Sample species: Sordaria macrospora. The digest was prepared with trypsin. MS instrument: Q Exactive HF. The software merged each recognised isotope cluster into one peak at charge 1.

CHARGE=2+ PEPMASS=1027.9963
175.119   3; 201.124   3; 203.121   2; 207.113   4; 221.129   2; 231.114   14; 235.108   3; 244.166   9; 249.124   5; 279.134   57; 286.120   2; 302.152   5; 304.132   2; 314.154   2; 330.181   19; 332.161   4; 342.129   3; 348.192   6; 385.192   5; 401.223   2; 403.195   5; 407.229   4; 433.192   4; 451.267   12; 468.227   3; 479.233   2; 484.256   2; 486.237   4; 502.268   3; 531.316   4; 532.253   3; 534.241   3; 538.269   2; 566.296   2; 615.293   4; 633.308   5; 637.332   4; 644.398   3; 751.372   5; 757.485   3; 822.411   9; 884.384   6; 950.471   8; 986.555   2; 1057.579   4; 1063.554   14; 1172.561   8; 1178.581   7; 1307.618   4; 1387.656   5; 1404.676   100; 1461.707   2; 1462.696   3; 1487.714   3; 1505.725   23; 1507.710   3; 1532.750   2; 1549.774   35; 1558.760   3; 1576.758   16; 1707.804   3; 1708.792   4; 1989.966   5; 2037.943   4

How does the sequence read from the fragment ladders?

The precursor at m/z 1027.9963 with charge 2+ has a neutral mass of 2053.978 Da.

y ladder (C-terminus first), start = water + proton (19.018):
y1 175.119: +156.101 = R
y3 451.267: +276.148 = possibly L/I + Y
y4 566.296: +115.029 = D
y5 637.332: +71.036 = A
y6 751.372: +114.040 = N
y7 822.411: +71.039 = A
y8 950.471: +128.060 = Q
y9 1063.554: +113.083 = L/I
y10 1178.581: +115.027 = D
y11 1307.618: +129.037 = E
y12 1404.676: +97.058 = P
y13 1505.725: +101.049 = T
y14 1576.758: +71.033 = A
y15 1707.804: +131.046 = M
From: last y ion; to: whole peptide (MH+); difference: 347.18 = an unassigned stretch

b series, N-terminal residue first, counted from a proton (1.007):
b2 249.124: +248.117 = possibly F + T
b3 348.192: +99.068 = V
b4 479.233: +131.041 = M

That gives (248.117 Da)VMATPEDLQANAD(276.148 Da)R; these steps do not settle the rest. L = Leu or Ile.

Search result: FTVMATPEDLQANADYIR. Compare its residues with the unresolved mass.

The gap of 248.117 is FT, calculated 248.116.
The gap of 276.148 is YI, calculated 276.147.
Its calculated mass is 2053.978 Da, and the precursor gives 2053.978.

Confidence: secure
Annotation:
175.119  y1
451.267  y3
566.296  y4
637.332  y5
751.372  y6
822.411  y7
950.471  y8
1063.554  y9
1178.581  y10
1307.618  y11
1404.676  y12
1505.725  y13
1576.758  y14
1707.804  y15
249.124  b2
348.192  b3
479.233  b4
1387.656  y12-NH3
1487.714  y13-H2O
1558.760  y14-H2O
231.114  b2-H2O
330.181  b3-H2O
633.308  b6-H2O
221.129  a2
201.124  internal TV
286.120  internal MAT-H2O
302.152  internal VMA
304.132  internal MAT
314.154  internal TVM-H2O
332.161  internal TVM
342.129  internal PED